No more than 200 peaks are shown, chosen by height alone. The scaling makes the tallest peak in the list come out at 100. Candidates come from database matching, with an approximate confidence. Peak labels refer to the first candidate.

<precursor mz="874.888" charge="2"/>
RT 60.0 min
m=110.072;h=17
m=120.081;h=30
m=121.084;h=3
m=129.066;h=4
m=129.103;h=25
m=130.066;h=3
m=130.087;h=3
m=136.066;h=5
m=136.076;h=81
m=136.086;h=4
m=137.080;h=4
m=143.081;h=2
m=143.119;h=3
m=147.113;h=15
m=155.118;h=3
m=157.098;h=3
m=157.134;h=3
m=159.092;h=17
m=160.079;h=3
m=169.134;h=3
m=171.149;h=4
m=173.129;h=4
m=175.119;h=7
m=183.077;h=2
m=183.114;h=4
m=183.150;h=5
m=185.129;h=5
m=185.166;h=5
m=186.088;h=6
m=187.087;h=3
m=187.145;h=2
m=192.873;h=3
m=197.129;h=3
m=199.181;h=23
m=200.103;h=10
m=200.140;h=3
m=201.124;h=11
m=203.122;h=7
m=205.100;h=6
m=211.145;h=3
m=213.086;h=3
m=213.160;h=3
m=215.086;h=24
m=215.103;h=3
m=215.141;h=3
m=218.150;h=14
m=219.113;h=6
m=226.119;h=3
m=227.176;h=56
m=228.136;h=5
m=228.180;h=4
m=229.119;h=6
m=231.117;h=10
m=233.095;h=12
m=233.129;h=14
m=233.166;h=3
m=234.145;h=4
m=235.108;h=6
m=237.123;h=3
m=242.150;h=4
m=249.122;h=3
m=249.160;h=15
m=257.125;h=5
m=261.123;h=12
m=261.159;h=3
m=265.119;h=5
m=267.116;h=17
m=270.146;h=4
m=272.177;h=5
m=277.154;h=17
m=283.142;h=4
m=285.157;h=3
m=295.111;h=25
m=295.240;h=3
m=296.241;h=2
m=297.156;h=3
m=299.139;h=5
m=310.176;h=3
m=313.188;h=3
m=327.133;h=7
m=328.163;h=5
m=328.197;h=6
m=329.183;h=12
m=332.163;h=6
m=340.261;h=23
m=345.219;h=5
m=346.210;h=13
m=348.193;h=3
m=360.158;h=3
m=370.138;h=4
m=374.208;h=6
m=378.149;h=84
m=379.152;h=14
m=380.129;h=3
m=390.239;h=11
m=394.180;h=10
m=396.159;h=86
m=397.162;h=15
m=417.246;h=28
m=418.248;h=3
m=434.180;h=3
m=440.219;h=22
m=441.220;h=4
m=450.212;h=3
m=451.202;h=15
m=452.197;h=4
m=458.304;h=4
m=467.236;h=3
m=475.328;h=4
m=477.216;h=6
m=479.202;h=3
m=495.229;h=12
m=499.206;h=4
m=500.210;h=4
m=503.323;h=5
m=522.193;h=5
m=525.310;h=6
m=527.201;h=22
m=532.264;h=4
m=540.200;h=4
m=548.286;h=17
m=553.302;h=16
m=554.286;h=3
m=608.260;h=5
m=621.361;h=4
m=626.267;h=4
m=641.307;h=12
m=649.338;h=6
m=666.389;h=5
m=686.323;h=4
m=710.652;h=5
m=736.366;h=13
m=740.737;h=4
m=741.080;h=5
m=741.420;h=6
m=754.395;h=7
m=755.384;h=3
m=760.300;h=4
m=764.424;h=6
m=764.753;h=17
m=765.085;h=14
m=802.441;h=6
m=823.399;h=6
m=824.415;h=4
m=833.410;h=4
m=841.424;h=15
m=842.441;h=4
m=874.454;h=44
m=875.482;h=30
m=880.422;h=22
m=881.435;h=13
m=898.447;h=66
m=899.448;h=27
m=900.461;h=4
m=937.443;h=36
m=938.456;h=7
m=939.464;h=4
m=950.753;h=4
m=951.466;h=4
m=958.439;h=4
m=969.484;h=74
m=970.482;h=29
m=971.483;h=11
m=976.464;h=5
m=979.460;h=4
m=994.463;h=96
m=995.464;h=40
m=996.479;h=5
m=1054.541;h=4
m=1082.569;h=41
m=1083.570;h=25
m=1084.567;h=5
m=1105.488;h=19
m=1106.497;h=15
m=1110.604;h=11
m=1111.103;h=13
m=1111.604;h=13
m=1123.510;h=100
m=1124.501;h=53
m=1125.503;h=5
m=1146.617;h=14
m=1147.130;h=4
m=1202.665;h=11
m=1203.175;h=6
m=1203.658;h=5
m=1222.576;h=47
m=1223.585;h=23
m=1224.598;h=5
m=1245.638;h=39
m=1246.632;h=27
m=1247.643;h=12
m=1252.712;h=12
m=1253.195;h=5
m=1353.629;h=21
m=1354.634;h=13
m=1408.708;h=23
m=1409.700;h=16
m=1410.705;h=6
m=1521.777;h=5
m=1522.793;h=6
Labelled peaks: 147.11 (y1+); 218.15 (y2+); 346.21 (y3+); 417.25 (y4+); 548.29 (y5+); 649.34 (y6+); 736.37 (y7+); 823.40 (y8+); 880.42 (y9+); 937.44 (y10+); 994.46 (y11+); 1123.51 (y12+); 1222.58 (y13+); 1353.63 (y14+); 233.10 (b2+); 396.16 (b3+); 527.20 (b4+); 626.27 (b5+); 129.10 (y1-H2O+); 130.09 (y1-NH3+); 200.14 (y2-H2O+); 201.12 (y2-NH3+); 328.20 (y3-H2O+); 329.18 (y3-NH3+); 1105.49 (y12-H2O+); 215.09 (b2-H2O+); 378.15 (b3-H2O+); 608.26 (b5-H2O+); 205.10 (a2+); 499.21 (a4+); 200.10 (internal AQ); 203.12 (internal MV-CO); 229.12 (internal VE); 231.12 (internal MV); 237.12 (internal TY-CO); 265.12 (internal TY); 267.12 (internal YM-CO); 295.11 (internal YM); 360.16 (internal MVE); 394.18 (internal YMV); 495.23 (internal TYMV); 136.08 (Y immonium); 137.08 (Y immonium M+1); 379.15 (b3-H2O+ M+1); 397.16 (b3+ M+1); 418.25 (y4+ M+1); 995.46 (y11+ M+1); 1106.50 (y12-H2O+ M+1); 1223.59 (y13+ M+1); 1224.60 (y13+ M+2); 1354.63 (y14+ M+1)
Peptide call: MTYMVEGGGSSTMAQAK
Reliability: near certain, 99%
Mods: none

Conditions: Organism: Homo sapiens. Peptide fragmentation: HCD.